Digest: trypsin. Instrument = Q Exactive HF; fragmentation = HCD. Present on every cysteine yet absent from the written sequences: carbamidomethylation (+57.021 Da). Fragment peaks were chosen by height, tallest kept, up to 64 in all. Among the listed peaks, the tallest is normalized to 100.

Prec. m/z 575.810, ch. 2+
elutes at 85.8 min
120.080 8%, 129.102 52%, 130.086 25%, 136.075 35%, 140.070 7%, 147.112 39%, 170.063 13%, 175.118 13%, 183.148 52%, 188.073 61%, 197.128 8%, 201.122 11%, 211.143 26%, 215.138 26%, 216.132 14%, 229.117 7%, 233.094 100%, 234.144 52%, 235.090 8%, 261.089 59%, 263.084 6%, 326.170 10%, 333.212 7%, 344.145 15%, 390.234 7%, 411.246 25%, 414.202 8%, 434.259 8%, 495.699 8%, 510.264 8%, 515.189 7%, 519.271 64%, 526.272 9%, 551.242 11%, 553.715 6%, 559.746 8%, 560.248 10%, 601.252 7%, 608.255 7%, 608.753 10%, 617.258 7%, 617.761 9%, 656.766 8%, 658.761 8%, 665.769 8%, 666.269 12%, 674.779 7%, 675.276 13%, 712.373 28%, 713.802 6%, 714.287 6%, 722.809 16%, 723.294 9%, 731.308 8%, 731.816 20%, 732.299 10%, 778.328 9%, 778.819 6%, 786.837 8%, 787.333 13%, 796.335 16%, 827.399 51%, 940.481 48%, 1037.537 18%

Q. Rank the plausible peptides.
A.
1. IPLDSVDHVR | 99%

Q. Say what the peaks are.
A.
y1 175.118
a2 183.148
b2 211.143
int. PLD 326.170
y3 411.246
y7++ 414.202
y9-H2O++ 510.264
y9++ 519.271
y4 526.272
y6 712.373
y7 827.399
y8 940.481
y9 1037.537

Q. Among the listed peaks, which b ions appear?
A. b2.

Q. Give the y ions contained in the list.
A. y1, y3, y4, y6, y7, y8 and y9.